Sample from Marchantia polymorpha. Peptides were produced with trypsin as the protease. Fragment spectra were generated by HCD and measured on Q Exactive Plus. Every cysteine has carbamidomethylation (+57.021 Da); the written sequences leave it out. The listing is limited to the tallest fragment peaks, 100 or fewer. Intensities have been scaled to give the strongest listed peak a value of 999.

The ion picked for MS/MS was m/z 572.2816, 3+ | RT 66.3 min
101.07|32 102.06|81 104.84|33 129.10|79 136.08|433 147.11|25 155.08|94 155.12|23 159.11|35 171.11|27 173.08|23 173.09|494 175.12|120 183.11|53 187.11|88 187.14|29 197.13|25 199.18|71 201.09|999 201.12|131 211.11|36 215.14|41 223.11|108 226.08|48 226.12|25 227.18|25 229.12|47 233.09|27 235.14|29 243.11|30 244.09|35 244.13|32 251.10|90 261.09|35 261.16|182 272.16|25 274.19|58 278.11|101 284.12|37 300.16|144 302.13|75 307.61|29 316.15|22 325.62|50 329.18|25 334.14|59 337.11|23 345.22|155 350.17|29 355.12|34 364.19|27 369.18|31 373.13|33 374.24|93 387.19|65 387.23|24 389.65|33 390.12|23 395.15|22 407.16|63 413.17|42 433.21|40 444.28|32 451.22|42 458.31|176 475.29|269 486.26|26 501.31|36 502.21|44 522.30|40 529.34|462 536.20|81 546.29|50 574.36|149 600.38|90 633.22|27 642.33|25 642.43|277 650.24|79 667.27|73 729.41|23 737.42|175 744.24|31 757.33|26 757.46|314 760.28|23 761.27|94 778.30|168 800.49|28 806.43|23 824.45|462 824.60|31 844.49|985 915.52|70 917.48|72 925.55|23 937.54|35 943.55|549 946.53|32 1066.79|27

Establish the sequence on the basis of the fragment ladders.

Precursor: m/z 572.2816; charge: 3+; neutral mass: 1713.823 Da.

y-ion ladder, read starting at the C-terminus, from H2O plus a proton (19.018):
y1 147.11: +128.09 = K
y2 261.16: +114.05 = N
y3 374.24: +113.08 = L/I
y4 475.29: +101.05 = T
y5 574.36: +99.07 = V
y6 737.42: +163.06 = Y
y7 824.45: +87.03 = S
y8 937.54: +113.09 = L/I
Subtracting the last y ion from MH+: 777.29 = a stretch of undetermined residues

Start at 1.007 (a proton) and follow the b series from the N-terminus:
b2 278.11: +277.10 = a mass that would fit N + Y
b3 407.16: +129.05 = E
b4 536.20: +129.04 = E
b5 650.24: +114.04 = N
b6 778.30: +128.06 = Q

Partial sequence: <277.10>EENQLSYVTLNK. Any L could be I.

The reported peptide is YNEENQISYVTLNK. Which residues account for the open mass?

277.10 = YN (calculated 277.106)
Its calculated mass is 1713.821 Da, and the precursor gives 1713.823.

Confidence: 0.99
Peak labels:
  101.07 imm. Q
  102.06 imm. E
  129.10 y1-H2O
  136.08 imm. Y
  147.11 y1
  244.13 y2-NH3
  261.09 b2-NH3
  261.16 y2
  278.11 b2
  329.18 internal QIS
  350.17 internal SYV
  355.12 internal NEE-H2O
  364.19 internal ISY
  373.13 internal NEE
  374.24 y3
  390.12 b3-NH3
  407.16 b3
  451.22 internal SYVT
  475.29 y4
  536.20 b4
  574.36 y5
  633.22 b5-NH3
  650.24 b5
  737.42 y6
  760.28 b6-H2O
  761.27 b6-NH3
  778.30 b6
  824.45 y7
  937.54 y8
Further peaks fit a co-eluting peptide: AEVSDIAIAVR (2+, m/z 572.32): y1 175.12, b2 201.09, y2 274.19, b3 300.16, y3 345.22, b4 387.19, y4 458.31, b5 502.21, y5 529.34, y6 642.43, y7 757.46, y8 844.49, y9 943.55